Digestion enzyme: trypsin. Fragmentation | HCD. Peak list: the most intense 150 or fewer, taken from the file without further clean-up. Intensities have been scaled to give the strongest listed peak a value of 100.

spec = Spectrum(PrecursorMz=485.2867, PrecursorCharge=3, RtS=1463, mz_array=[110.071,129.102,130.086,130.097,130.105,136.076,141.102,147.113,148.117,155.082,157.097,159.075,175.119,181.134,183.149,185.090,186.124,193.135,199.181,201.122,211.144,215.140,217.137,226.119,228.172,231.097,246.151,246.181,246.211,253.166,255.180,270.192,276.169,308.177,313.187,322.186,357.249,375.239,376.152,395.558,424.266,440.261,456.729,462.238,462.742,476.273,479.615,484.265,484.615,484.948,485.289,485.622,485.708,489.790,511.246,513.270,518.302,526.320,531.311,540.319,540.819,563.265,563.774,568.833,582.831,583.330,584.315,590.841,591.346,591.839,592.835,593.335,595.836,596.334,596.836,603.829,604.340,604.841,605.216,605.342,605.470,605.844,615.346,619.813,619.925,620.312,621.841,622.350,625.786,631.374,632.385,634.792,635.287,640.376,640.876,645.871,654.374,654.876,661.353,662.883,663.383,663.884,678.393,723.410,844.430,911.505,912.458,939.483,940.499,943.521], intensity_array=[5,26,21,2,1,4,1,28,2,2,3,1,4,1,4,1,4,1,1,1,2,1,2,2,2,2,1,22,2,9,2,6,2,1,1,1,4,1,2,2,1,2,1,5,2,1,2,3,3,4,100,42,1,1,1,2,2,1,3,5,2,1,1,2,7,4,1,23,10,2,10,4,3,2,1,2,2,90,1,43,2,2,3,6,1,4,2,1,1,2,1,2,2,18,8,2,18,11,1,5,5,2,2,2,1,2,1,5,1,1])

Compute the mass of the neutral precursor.
With 1.00728 as the proton mass, (m/z − 1.00728) × 3 = 1452.838 Da.

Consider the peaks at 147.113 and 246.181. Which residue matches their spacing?
Observed difference: 99.068. Matching residue: valine (V). Residue mass: 99.068.

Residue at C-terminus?
Lysine, written K.

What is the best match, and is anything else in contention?
1. LRPGLGERVTEVK (99%)

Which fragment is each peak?
129.102 (y1-H2O); 130.086 (y1-NH3); 130.105 (y1-H2O isotope); 147.113 (y1); 148.117 (y1 isotope); 155.082 (int. PG); 175.119 (b3-H2O^2+); 201.122 (int. VT); 228.172 (y2-H2O); 231.097 (int. TE); 246.181 (y2); 253.166 (b2-NH3); 270.192 (b2); 395.558 (y11^3+); 424.266 (b4); 440.261 (b8^2+); 476.273 (y4); 479.615 (p-NH3^3+); 485.289 (p^3+); 485.622 (p^3+ isotope); 489.790 (b9^2+); 531.311 (b10-H2O^2+); 540.319 (b10^2+); 540.819 (b10^2+ isotope); 584.315 (y11-NH3^2+); 592.835 (y11^2+); 593.335 (y11^2+ isotope); 595.836 (b11-H2O^2+); 596.334 (b11-H2O^2+ isotope); 596.836 (b11-H2O^2+ 2nd isotope); 604.841 (b11^2+); 605.342 (b11^2+ isotope); 605.844 (b11^2+ 2nd isotope); 654.374 (b12^2+); 654.876 (b12^2+ isotope); 723.410 (b7)